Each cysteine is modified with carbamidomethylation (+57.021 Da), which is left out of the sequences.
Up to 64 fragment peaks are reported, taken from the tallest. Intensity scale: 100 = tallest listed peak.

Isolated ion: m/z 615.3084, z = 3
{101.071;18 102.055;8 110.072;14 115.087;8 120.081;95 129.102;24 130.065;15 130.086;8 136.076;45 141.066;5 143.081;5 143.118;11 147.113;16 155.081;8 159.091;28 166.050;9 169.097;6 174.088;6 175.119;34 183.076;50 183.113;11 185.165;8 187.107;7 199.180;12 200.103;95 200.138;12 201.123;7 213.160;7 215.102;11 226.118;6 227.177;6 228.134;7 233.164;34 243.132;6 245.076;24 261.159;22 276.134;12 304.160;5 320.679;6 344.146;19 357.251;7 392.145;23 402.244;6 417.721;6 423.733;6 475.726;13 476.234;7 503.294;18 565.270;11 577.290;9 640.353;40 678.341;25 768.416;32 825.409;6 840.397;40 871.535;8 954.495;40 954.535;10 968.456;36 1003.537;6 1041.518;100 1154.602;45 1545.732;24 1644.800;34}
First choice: AQVDEFLSWQHTNIR
Probability: 0.99
Close rivals: nothing close
Mods: none
Molecular formula: C82H122N24O25
Calculated monoisotopic mass: 1842.9013 Da
Error: +1.1 ppm
Share of listed intensity explained: 67%
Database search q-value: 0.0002
Protein match: glutathione transferase (gstt1a, E7EZ94)
Location: 93-107
Organism: Danio rerio
Order not fixed by the main ion series: A1-Q2, D4-F6, N13-I14
Identified fragments:
| m/z | ion |
|---|---|
| 1041.52 | y8 |
| 200.10 | b2 |
| 120.08 | immonium F |
| 183.08 | b2-NH3 |
| 1154.60 | y9 |
| 954.50 | y7 |
| 640.35 | y5 |
| 175.12 | y1 |
| 233.16 | internal FL-CO |
| 1644.80 | y13 |
| 768.42 | y6 |
| 159.09 | immonium W |
| 245.08 | internal DE |
| 1545.73 | y12 |
| 392.15 | internal DEF |
| 261.16 | internal FL |
| 344.15 | internal VDE |
| 101.07 | immonium Q |
| 503.29 | y4 |
| 110.07 | immonium H |
| 200.14 | internal QV-CO |
| 215.10 | internal VD |
| 183.11 | internal LS-H2O |
| 102.06 | immonium E |
| 187.11 | internal VD-CO |
| 201.12 | internal LS |
| 228.13 | internal QV |
| 402.24 | y3 |
| 320.68 | y5 2+ |

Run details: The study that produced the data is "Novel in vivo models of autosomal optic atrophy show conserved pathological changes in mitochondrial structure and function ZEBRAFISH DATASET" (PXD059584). Biological source: Danio rerio. Sample conditions: material: larval heads. The enzyme used for digestion was trypsin. Instrument used: Q Exactive. Note that fragments of known charge are reported as if singly charged.